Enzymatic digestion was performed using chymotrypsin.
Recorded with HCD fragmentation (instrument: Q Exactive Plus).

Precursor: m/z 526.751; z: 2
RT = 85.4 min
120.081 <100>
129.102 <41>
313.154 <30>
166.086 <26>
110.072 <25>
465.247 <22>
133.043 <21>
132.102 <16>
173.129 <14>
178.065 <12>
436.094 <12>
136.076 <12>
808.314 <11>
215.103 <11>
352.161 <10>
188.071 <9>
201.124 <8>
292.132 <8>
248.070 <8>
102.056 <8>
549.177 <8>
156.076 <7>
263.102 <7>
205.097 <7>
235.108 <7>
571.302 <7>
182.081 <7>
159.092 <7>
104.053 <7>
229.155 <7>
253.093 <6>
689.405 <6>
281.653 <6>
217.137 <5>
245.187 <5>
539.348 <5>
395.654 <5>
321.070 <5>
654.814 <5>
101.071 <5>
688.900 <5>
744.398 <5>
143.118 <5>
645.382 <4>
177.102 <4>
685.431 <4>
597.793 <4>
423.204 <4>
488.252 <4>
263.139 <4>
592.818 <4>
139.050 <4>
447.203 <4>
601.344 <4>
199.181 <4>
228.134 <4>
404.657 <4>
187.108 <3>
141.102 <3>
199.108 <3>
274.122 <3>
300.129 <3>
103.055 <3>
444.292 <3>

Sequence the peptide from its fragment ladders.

Converting the precursor at m/z 526.751 (2+) to neutral mass gives 1051.487 Da.

b ions in order from the N-terminus, measured from a proton (1.007):
b2 321.070: +320.063 = a mass that would fit C(+57.02) + C(+57.02)
b3 436.094: +115.024 = D
b4 549.177: +113.083 = L/I
b6 808.314: +259.137 = a gap that fits K + M (order open)
Spacing between the final b ion and MH+ minus water: 226.17 = a mass that would fit L/I + L/I

Together the steps give [320.063 Da]DL[259.137 Da][226.17 Da], with each open stretch written as its mass. L is written for L/I.

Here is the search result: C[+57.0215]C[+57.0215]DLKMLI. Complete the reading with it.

320.063 = C[+57.0215]C[+57.0215] (calculated 320.061)
259.137 = KM (calculated 259.135)
226.17 = LI (calculated 226.168)
The peptide's calculated mass is 1051.486 Da.

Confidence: 95%
Fragment ions:
ion	m/z
y1	132.10
y2	245.19
b2	321.07
b3	436.09
b4	549.18
b6	808.31
b6^2	404.66
b6-18^2	395.65
a1	133.04
Imm-M	104.05